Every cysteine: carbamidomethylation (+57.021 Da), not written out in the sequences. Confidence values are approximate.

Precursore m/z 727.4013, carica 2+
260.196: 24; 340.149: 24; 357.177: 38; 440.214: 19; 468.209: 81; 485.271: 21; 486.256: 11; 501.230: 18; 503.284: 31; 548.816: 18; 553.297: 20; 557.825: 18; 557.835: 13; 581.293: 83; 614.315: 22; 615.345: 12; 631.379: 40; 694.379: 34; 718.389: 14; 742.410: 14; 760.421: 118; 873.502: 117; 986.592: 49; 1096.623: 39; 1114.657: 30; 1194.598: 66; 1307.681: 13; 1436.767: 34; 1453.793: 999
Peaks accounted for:
- y2, 260.196
- b3, 340.149
- internal IDQ, 357.177
- a4, 440.214
- b4, 468.209
- y4-H2O, 485.271
- y4-NH3, 486.256
- internal EKQD, 501.230
- y4, 503.284
- y9-H2O^2, 548.816
- a5, 553.297
- y9^2, 557.825
- b5, 581.293
- y10^2, 615.345
- y5, 631.379
- b6, 694.379
- precursor-H2O^2, 718.389
- y6-H2O, 742.410
- y6, 760.421
- y7, 873.502
- y8, 986.592
- y9-H2O, 1096.623
- y9, 1114.657
- b10, 1194.598
- b11, 1307.681
- precursor, 1453.793
Ranked matches:
1. [-17.0265]-QIDQLIEKQDIK (0.70)
2. [-17.0265]-QLDQLIEKQDIK (0.30)
Mass alone cannot separate the I and L versions.

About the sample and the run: Source organism: Chryseobacterium nematophagum. The sample: material: culture supernatant (secreted proteins); genotype: wild type; time: overnight culture; extract: TCA precipitation. The enzyme used for digestion was trypsin. Spectrometer: timsTOF HT.